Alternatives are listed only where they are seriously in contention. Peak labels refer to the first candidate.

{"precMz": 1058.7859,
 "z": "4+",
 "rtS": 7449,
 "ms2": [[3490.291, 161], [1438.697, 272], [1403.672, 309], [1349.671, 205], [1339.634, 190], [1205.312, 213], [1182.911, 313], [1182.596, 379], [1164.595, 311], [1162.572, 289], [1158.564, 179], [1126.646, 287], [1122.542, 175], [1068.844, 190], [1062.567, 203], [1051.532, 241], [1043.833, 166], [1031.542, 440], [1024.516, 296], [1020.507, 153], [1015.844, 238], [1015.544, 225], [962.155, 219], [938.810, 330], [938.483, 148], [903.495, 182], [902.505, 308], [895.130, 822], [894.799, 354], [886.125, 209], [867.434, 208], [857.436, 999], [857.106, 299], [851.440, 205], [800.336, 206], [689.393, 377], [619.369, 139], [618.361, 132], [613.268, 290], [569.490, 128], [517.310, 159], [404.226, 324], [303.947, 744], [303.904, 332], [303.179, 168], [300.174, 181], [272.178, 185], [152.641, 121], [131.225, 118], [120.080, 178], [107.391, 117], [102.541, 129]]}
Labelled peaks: 404.23 (y4), 517.31 (y5), 618.36 (y6), 689.39 (y7), 902.51 (y9), 1031.54 (y10), 1162.57 (y11), 1126.65 (b10), 857.11 (b24(3+)), 894.80 (b25(3+)), 938.48 (b26(3+)), 962.16 (b27(3+)), 120.08 (F immonium), 895.13 (b25(3+) 13C), 938.81 (b26(3+) 13C)
Hits: {"TRVESVELVLPPHANHQGNTFGGQIMAWMENVATIAASR": "90%"}
Mods: none | Molecular formula: C184H291N55O56S2 | Precursor mass error: +2.1 ppm | Bond coverage: 12 of 38 | Species: Mus musculus | Residues the ladder does not order: T1-L10, P11-Q24, N31-V32, A36-R39

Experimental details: Biological source: Mus musculus. Recorded for this sample: genotype: wild type; health: healthy. Enzyme used for proteolysis: trypsin. These are HCD spectra acquired on Q Exactive HF-X.